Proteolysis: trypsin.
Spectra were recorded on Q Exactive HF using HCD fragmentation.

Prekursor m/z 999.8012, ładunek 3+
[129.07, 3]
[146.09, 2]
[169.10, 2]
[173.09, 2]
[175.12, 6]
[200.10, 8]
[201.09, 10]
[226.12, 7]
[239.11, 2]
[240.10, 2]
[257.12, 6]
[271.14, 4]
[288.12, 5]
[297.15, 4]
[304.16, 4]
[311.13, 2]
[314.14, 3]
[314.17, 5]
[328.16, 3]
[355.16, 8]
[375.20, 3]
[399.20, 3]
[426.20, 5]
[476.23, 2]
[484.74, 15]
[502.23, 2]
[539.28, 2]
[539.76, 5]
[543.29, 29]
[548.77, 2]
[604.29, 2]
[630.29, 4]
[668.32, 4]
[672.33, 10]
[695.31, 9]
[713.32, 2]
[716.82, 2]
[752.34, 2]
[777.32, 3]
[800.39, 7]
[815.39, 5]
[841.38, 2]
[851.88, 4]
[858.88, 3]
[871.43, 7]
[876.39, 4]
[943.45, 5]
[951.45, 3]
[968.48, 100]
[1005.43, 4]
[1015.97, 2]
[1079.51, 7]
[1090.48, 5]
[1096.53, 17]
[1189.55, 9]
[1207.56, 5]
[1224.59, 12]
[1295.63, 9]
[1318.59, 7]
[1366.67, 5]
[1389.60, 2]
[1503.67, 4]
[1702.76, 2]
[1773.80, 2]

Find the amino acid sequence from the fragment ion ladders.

Taking the precursor at m/z 999.8012 with its charge of 3+, we get a neutral mass of 2996.382 Da.

y series from the C-terminal end, starting value H2O + H+ (19.018):
y1 175.12: +156.10 = R
y2 304.16: +129.04 = E
y3 375.20: +71.04 = A
y5 543.29: +168.09 = a gap that could be A + P
y6 672.33: +129.04 = E
y7 800.39: +128.06 = Q
y8 871.43: +71.04 = A
y9 968.48: +97.05 = P
y10 1096.53: +128.05 = Q
y11 1224.59: +128.06 = Q
y12 1295.63: +71.04 = A
y13 1366.67: +71.04 = A
From the final y ion to the full peptide (MH+): 1630.72 = an unresolved gap

Start at 1.007 (a proton) and follow the b series from the N-terminus:
b2 201.09: +200.08 = a gap that could be A + E
b3 314.17: +113.08 = L/I
b5 539.28: +225.11 = a gap that could be P + Q
b6 668.32: +129.04 = E
b7 815.39: +147.07 = F
b8 943.45: +128.06 = Q
b9 1090.48: +147.03 = M(+15.99)
b10 1189.55: +99.07 = V
b11 1318.59: +129.04 = E
b ion 1503.67: +185.08 = a gap that could be A + N, or G + Q
b ion 1702.76: +199.09 = a gap that could be A + Q
b ion 1773.80: +71.04 = A

From b 1503.67, y 1366.67 and the neutral mass: 128.06 = Q

Putting the steps together: <200.08>L<225.11>EFQM[+15.9949]VE<185.08>QAAQQPAQE<168.09>AER. This is not a full sequence. Read L as L or I.

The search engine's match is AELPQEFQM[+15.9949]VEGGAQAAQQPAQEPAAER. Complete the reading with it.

200.08: AE, 200.080 by calculation
225.11: PQ, 225.111 by calculation
185.08: GGA, 185.080 by calculation
168.09: PA, 168.090 by calculation
Total: 2996.393 Da calculated, 2996.382 Da from the precursor.

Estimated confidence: very high
Peaks accounted for: 129.07 -> internal GA | 169.10 -> internal PA | 173.09 -> a2 | 175.12 -> y1 | 200.10 -> internal AQ | 201.09 -> b2 | 226.12 -> internal PQ | 257.12 -> internal QQ | 271.14 -> internal AQA | 297.15 -> internal QPA | 304.16 -> y2 | 314.14 -> internal GGAQ | 314.17 -> b3 | 328.16 -> internal AQQ | 355.16 -> internal PQE | 375.20 -> y3 | 399.20 -> internal QAAQ | 426.20 -> internal PAQE | 476.23 -> y9-NH3(2+) | 484.74 -> y9(2+) | 502.23 -> internal PQEF | 539.28 -> b5 | 539.76 -> y10-H2O(2+) | 543.29 -> y5 | 548.77 -> y10(2+) | 604.29 -> y11-NH3(2+) | 630.29 -> internal PQEFQ | 668.32 -> b6 | 672.33 -> y6 | 777.32 -> internal PQEFQM[+15.9949] | 800.39 -> y7 | 815.39 -> b7 | 871.43 -> y8 | 943.45 -> b8 | 951.45 -> y9-NH3 | 968.48 -> y9 | 1079.51 -> y10-NH3 | 1090.48 -> b9 | 1096.53 -> y10 | 1189.55 -> b10 | 1207.56 -> y11-NH3 | 1224.59 -> y11 | 1295.63 -> y12 | 1318.59 -> b11 | 1366.67 -> y13 | 1503.67 -> b14 | 1702.76 -> b16 | 1773.80 -> b17